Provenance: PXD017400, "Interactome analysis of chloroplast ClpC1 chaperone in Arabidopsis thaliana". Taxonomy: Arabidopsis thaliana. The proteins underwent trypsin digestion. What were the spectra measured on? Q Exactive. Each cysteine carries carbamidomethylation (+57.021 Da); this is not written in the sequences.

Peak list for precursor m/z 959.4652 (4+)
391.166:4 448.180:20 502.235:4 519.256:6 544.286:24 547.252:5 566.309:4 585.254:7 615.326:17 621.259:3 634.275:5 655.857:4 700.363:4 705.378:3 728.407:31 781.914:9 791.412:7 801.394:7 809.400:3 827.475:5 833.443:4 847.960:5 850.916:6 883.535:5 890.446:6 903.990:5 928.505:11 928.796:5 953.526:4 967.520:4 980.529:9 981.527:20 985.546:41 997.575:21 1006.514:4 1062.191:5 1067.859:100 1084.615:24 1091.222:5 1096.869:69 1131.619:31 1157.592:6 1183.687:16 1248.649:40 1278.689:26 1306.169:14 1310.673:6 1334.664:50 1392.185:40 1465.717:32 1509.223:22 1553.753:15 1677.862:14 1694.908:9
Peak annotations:
* 1131.619 = y10
* 566.309 = y10++
* 1278.689 = y11 +F
* 781.914 = y14++ +QGV
* 1677.862 = y15 +D
* 981.527 = y18++ +GVK
* 1248.649 = y23++
* 1306.169 = y24++ +N[Deamidated]
* 1334.664 = y25++ +G
* 1392.185 = y26++ +D
* 1465.717 = y27++ +F
* 1509.223 = y28++ +S
* 1067.859 = y30+++ +PS
* 1096.869 = y31+++ +S
* 391.166 = b3 +DFQ
* 448.180 = b4 +G
* 547.252 = b5 +V
* 634.275 = b6 +S
* 519.256 = a5
Best hit: DFQGVSPSSFDGN[Deamidated]GNYSIGVKDQGVFPEIRFDAVGK 85% or other 15%
Modified residues: deamidation on N13
Precursor error: +3.8 ppm
Share of listed intensity explained: 60%
Taxon: Arabidopsis thaliana
Order taken from the database: D1-Q3, P7-S8, G14-I18, G19-K21, Q23-V25, P27-K36